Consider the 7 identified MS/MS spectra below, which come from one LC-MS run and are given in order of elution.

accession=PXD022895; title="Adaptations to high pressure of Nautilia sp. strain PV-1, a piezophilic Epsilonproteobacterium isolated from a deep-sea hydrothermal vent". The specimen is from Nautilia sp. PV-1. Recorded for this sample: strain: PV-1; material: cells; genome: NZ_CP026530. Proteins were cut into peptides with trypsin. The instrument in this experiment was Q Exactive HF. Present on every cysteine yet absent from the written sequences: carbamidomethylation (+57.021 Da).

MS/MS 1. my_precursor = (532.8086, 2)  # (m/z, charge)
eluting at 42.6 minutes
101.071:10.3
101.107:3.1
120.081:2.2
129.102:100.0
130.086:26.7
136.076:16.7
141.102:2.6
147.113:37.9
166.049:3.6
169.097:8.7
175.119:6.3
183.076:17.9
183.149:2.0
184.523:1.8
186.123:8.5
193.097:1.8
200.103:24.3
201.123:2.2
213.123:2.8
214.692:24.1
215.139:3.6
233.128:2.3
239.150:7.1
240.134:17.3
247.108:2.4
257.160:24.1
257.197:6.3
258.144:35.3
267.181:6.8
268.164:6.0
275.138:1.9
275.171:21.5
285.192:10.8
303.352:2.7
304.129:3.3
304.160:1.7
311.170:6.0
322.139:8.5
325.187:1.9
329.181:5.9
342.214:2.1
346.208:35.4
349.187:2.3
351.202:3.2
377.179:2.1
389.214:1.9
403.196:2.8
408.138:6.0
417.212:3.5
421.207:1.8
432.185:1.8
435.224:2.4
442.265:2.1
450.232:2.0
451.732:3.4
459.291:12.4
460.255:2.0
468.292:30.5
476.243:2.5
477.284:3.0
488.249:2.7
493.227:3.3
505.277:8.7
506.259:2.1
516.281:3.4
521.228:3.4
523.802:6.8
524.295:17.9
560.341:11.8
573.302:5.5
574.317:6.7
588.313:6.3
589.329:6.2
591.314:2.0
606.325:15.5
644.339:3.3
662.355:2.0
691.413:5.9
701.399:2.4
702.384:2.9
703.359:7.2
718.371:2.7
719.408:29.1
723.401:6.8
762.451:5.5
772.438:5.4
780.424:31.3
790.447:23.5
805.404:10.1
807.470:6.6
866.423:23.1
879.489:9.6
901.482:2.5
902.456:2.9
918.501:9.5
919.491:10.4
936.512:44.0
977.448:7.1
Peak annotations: y1 = 147.11; y2 = 275.17; y3 = 346.21; y4 = 459.29; y5 = 560.34; y6 = 723.40; y7 = 780.42; y8 = 879.49; y9 = 936.51; b2 = 186.12; b3 = 285.19; b4 = 342.21; b5 = 505.28; b6 = 606.33; b7 = 719.41; b8 = 790.45; b9 = 918.50; y1-H2O = 129.10; y1-NH3 = 130.09; y2-H2O = 257.16; y2-NH3 = 258.14; y3-NH3 = 329.18; y4-NH3 = 442.27; y9-NH3 = 919.49; b2-NH3 = 169.10; b3-H2O = 267.18; b3-NH3 = 268.16; b4-NH3 = 325.19; b5-NH3 = 488.25; b6-H2O = 588.31; b7-H2O = 701.40; b7-NH3 = 702.38; b7-H2O^2 = 351.20; b8-H2O = 772.44; b9-NH3 = 901.48; a1 = 101.11; a3 = 257.20; a5 = 477.28; a7 = 691.41; a8 = 762.45; parent-H2O^2 = 523.80; parent-NH3^2 = 524.30; int. AQ = 200.10; int. TL = 215.14; int. GYT-H2O = 304.13; int. GYT = 322.14; int. GVGY = 377.18; int. VGYT = 421.21; int. GYTL = 435.22; imm Q = 101.07; imm Y = 136.08
Peptide: KGVGYTLAQK (99%)
Theoretical neutral mass: 1063.6026 Da
Intensity explained: 72%
Precursor neutral mass: 1063.603 Da

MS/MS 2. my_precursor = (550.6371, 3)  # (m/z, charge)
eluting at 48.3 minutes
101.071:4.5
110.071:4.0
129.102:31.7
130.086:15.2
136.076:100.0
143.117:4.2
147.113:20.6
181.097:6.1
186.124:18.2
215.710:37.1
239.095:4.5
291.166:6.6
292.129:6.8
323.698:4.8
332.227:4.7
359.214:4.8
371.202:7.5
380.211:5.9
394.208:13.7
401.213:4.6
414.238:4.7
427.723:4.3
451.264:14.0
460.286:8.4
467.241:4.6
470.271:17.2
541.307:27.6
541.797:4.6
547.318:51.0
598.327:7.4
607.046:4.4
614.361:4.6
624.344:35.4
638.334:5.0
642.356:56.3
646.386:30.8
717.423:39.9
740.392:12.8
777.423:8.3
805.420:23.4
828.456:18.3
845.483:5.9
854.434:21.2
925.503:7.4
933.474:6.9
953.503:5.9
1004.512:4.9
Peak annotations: y1 = 147.11; y3 = 332.23; y5 = 460.29; y6 = 547.32; y7 = 646.39; y7^2 = 323.70; y8 = 717.42; y8^2 = 359.21; y9 = 845.48; b3 = 371.20; b4 = 470.27; b5 = 541.31; b6 = 642.36; b7 = 805.42; b8 = 933.47; b8^2 = 467.24; b9 = 1004.51; y1-H2O = 129.10; y1-NH3 = 130.09; y9-NH3 = 828.46; y9-H2O^2 = 414.24; b6-H2O = 624.34; b7-H2O^2 = 394.21; a6 = 614.36; a7 = 777.42; int. GK = 186.12; int. YQ = 292.13; imm Q = 101.07; imm Y = 136.08
Peptide: RVDVATYQAVSGAGKK (99%)
Theoretical neutral mass: 1648.8897 Da
Intensity explained: 78%
Precursor neutral mass: 1648.889 Da

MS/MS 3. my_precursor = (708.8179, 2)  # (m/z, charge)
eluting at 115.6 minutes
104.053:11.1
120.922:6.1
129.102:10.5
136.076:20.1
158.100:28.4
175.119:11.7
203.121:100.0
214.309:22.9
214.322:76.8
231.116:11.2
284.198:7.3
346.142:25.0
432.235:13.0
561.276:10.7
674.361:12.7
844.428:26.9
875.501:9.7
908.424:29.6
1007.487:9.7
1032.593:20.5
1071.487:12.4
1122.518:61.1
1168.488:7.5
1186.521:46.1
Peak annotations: y1 = 175.12; y3 = 432.24; y4 = 561.28; y5 = 674.36; y7 = 908.42; y8 = 1071.49; y9 = 1186.52; b2 = 231.12; b3 = 346.14; y7-CH4SO = 844.43; y8-CH4SO = 1007.49; y9-CH4SO = 1122.52; a2 = 203.12; imm M = 104.05; imm Y = 136.08
Peptide: MVDYSM(+15.99)LEWAR (99%)
Theoretical neutral mass: 1415.6214 Da
Intensity explained: 68%
Precursor neutral mass: 1415.621 Da

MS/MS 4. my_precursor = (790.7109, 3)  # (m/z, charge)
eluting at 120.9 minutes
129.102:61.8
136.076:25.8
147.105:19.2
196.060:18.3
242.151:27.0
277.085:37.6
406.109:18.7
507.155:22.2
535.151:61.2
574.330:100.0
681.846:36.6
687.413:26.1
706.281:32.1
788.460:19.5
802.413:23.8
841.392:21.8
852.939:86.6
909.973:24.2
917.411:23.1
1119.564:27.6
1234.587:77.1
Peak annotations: y5 = 574.33; y6 = 687.41; y7 = 788.46; y10 = 1119.56; y11 = 1234.59; y12^2 = 681.85; y15^2 = 802.41; y16^2 = 852.94; b2 = 277.09; b3-H2O = 406.11; b4-H2O = 535.15; int. GAI = 242.15
Peptide: EM(+15.99)M(+15.99)EITGAIKDDTDTIVNSVR (90%)
Theoretical neutral mass: 2369.1090 Da
Intensity explained: 69%
Precursor neutral mass: 2369.111 Da

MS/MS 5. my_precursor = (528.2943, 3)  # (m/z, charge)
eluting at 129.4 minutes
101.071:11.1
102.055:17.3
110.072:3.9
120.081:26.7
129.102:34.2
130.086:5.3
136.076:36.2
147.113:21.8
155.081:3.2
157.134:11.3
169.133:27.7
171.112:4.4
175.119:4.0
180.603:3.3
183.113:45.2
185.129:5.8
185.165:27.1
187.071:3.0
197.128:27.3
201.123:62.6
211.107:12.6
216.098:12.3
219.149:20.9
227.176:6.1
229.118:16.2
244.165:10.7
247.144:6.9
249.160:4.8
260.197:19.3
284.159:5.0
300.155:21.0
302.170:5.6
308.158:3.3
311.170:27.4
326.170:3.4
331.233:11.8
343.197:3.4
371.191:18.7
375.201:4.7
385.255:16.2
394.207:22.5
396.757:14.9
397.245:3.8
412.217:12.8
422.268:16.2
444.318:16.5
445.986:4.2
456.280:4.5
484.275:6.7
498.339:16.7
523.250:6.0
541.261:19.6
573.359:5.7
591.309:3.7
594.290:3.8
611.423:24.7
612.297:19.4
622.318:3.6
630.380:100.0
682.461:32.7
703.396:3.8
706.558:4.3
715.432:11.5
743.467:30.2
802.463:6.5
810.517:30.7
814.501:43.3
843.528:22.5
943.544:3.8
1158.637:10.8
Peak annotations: y1 = 147.11; y2 = 260.20; y3 = 331.23; y4 = 444.32; y5 = 573.36; y6 = 630.38; y7 = 743.47; y8 = 814.50; y9 = 943.54; y11 = 1158.64; b2 = 229.12; b3 = 326.17; y1-H2O = 129.10; y1-NH3 = 130.09; b2-H2O = 211.11; b3-H2O = 308.16; b6-H2O = 622.32; a1 = 102.06; a2 = 201.12; int. LGE = 300.16; int. PVN = 311.17; int. EALG = 371.19; int. PVNT = 412.22; int. PVNTE = 541.26; int. PVNTEA = 612.30
Peptide: EVPVNTEALGELALK (99%)
Theoretical neutral mass: 1581.8614 Da
Intensity explained: 48%
Precursor neutral mass: 1581.861 Da
Looks chimeric with: VFQAILPLR (2+, m/z 528.83): y1 = 175.12; b2 = 247.14; b3 = 375.20; y3 = 385.26; y4 = 498.34; y5 = 611.42; y6 = 682.46; y7 = 810.52

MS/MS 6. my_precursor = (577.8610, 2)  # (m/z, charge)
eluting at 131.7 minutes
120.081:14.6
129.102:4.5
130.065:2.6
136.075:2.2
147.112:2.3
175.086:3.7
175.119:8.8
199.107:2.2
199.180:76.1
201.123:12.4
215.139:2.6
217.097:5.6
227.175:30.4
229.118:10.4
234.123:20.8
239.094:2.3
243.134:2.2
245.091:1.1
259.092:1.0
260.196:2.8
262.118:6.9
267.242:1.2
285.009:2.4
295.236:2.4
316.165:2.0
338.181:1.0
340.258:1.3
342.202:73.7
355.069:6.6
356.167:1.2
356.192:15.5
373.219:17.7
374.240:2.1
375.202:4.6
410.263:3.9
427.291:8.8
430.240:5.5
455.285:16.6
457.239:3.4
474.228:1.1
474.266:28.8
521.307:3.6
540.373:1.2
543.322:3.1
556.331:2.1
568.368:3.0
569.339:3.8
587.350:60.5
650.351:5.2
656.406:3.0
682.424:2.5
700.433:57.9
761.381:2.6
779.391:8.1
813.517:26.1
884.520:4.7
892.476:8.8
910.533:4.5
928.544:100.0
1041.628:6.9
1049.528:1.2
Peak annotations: y1 = 175.12; y3 = 373.22; y4 = 474.27; y5 = 587.35; y6 = 700.43; y7 = 813.52; y8 = 928.54; y9 = 1041.63; b2 = 227.18; b3 = 342.20; b4 = 455.29; b5 = 568.37; y3-NH3 = 356.19; y4-NH3 = 457.24; y6-H2O = 682.42; y8-H2O = 910.53; a2 = 199.18; a4 = 427.29; a5 = 540.37; int. TP = 199.11; int. ID-CO = 201.12; int. LT = 215.14; int. ID = 229.12; int. ILL = 340.26
Peptide: LIDILLTPTR (99%)
Theoretical neutral mass: 1153.7071 Da
Intensity explained: 79%
Precursor neutral mass: 1153.707 Da

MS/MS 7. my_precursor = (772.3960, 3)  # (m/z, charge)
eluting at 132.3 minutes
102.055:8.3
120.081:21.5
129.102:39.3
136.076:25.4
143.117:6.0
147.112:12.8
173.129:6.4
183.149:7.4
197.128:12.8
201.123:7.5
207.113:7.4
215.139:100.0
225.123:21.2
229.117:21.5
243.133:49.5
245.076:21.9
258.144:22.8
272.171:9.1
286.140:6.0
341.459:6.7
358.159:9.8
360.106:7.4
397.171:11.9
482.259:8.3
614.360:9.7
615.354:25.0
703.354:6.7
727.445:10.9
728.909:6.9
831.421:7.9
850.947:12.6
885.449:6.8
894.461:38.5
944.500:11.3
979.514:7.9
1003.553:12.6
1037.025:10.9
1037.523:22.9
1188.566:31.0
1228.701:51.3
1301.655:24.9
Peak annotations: y2 = 272.17; y6 = 614.36; y7 = 727.45; y9 = 1003.55; y11 = 1228.70; y13^2 = 728.91; y15^2 = 850.95; y16^2 = 894.46; y18^2 = 979.51; y19^2 = 1037.03; b2 = 243.13; b3 = 358.16; y16-H2O^2 = 885.45; b2-H2O = 225.12; b4-H2O = 397.17; a1 = 102.06; a2 = 215.14; int. IS-CO = 173.13; int. IS = 201.12; int. LD = 229.12; int. DE = 245.08; int. GIS = 258.14; int. LDG = 286.14; int. DED = 360.11; imm F = 120.08; y19^2 isotope = 1037.52
Peptide: ELDGISDEDIPKFEIATGIPR (99%)
Theoretical neutral mass: 2314.1693 Da
Intensity explained: 69%
Precursor neutral mass: 2314.166 Da